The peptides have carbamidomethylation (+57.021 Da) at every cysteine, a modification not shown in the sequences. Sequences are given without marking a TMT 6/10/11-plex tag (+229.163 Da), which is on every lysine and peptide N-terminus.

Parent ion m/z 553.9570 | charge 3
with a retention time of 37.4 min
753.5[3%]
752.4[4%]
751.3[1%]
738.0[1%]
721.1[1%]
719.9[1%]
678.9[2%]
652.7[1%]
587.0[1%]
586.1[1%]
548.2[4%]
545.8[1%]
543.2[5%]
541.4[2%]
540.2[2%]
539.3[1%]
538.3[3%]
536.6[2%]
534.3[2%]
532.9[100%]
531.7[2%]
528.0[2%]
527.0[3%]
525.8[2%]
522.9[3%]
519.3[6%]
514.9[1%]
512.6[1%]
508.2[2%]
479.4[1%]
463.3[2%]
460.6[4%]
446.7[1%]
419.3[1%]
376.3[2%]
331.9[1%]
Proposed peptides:
  RFEQEMM(ox)SK - leaning
  RFEQEM(ox)MSK - doubtful
Measured neutral mass: 1658.849 Da
Explained peaks (top candidate): y2 at 463.3, b6(2+) at 525.8

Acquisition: Sample organism: Homo sapiens. Experimental condition: run type: fraction series; material: hiPSC-derived pancreatic endocrine cells and adult pancreatic islets (mixed in TMT pool); extract: basic pH reversed-phase peptide fraction. Proteins were proteolysed with trypsin. Which instrument and fragmentation? Orbitrap Fusion and CID. Fragment masses are of low resolution, good to about 0.5 m/z.